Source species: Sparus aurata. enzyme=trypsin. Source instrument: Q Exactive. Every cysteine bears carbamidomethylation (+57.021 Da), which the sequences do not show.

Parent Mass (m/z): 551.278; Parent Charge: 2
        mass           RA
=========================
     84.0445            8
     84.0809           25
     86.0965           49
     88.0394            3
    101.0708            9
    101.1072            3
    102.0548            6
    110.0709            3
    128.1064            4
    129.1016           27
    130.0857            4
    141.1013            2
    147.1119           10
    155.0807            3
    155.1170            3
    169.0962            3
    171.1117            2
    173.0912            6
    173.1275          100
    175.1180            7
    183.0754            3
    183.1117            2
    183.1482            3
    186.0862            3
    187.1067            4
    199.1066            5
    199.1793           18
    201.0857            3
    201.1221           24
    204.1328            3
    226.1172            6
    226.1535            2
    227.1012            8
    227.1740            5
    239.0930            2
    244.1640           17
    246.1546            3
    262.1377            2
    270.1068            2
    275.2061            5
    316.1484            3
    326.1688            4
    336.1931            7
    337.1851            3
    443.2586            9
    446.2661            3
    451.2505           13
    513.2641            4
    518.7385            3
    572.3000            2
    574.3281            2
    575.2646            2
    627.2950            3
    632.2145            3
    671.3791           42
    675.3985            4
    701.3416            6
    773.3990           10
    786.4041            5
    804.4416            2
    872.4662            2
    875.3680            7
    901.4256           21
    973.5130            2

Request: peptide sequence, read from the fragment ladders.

The uncharged mass of the precursor at m/z 551.278 (2+) is 1100.541 Da.

Series: y; read from: C-terminus; start: water plus a proton (19.018):
y1 175.1180: +156.1002 = R
y2 246.1546: +71.0366 = A
y4 446.2661: +200.1115 = possibly L/I + S, or T + V
y5 574.3281: +128.0620 = Q
y6 671.3791: +97.0510 = P
y7 786.4041: +115.0250 = D
y8 901.4256: +115.0215 = D
Mass difference, last y ion to MH+: 200.12 = possibly L/I + S, or T + V

Take a proton (1.007) as the start and read the b series from the N-terminus:
b2 201.1221: +200.1148 = possibly L/I + S, or T + V
b3 316.1484: +115.0263 = D

Result: (200.1148 Da)DDPQ(200.1115 Da)AR, incomplete where a mass is shown.

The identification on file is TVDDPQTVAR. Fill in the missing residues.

TV accounts for the 200.1148 gap (calc. 200.116).
TV accounts for the 200.1115 gap (calc. 200.116).
Its calculated mass is 1100.546 Da, and the precursor gives 1100.541.

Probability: 99%
What each peak is: y1 at 175.1180; y2 at 246.1546; y4 at 446.2661; y5 at 574.3281; y6 at 671.3791; y6 2+ at 336.1931; y7 at 786.4041; y8 at 901.4256; b2 at 201.1221; b3 at 316.1484; b2-H2O at 183.1117; a2 at 173.1275; Imm-Q-NH3 at 84.0445; Imm-D at 88.0394; Imm-Q at 101.0708